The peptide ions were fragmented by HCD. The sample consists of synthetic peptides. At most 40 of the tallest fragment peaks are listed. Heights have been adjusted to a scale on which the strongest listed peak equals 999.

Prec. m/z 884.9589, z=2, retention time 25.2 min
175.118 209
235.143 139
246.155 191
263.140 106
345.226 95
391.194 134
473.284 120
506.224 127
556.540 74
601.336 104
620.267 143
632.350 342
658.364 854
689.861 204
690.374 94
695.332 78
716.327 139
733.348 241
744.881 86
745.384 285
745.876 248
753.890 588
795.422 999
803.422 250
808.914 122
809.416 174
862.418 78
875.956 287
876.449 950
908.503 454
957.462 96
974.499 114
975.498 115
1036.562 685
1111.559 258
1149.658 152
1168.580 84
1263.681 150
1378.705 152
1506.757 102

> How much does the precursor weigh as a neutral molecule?
With 1.00728 as the proton mass, (m/z − 1.00728) × 2 = 1767.903 Da.

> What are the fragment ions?
175.118 (y(1)+), 246.155 (y(2)+), 345.226 (y(3)+), 473.284 (y(4)+), 601.336 (y(5)+), 658.364 (y(6)+), 795.422 (y(7)+), 908.503 (y(8)+), 1036.562 (y(9)+), 1149.658 (y(10)+), 1263.681 (y(11)+), 632.350 (y(11)++), 1378.705 (y(12)+), 689.861 (y(12)++), 1506.757 (y(13)+), 753.890 (y(13)++), 803.422 (y(14)++), 263.140 (b(2)+), 391.194 (b(3)+), 506.224 (b(4)+), 620.267 (b(5)+), 733.348 (b(6)+), 974.499 (b(8)+), 1111.559 (b(9)+), 1168.580 (b(10)+), 744.881 (y(13)-H2O++), 745.384 (y(13)-NH3++), 716.327 (b(6)-NH3+), 957.462 (b(8)-NH3+), 235.143 (a(2)+), 875.956 (precursor-H2O++), 876.449 (precursor-NH3++), 975.498 (b(8)+ 13C)

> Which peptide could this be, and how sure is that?
YVQDNIQLHGQQVAR (0.99)